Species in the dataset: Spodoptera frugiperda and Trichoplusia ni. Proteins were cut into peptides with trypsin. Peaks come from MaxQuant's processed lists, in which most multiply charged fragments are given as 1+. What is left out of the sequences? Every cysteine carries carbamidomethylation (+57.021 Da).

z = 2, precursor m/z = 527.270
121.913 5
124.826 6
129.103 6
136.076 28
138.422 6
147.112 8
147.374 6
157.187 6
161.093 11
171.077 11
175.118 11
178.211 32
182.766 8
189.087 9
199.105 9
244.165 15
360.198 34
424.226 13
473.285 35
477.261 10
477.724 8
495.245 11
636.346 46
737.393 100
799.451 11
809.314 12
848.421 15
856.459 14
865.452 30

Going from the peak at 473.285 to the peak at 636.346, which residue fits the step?
The step is 163.061; tyrosine (Y) has residue mass 163.063 and matches it.

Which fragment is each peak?
175.118 y1 +R, 360.198 y3 +AN, 473.285 y4 +L, 636.346 y5 +Y, 737.393 y6 +T, 865.452 y7 +Q, 189.087 b2 +ST, 848.421 y7-NH3, 424.226 y7-H2O++, 171.077 b2-H2O, 161.093 a2, 136.076 Y immonium

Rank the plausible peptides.
1) STQTYLANR - 0.99

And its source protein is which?
Transcription termination factor, mitochondrial (LOC113501017, A0A7E5WBJ6, Trichoplusia ni), residues 220 to 228.

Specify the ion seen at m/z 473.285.
m/z: 473.285 | Ion: y4 | Description: the last 4 residues (LANR), charge 1+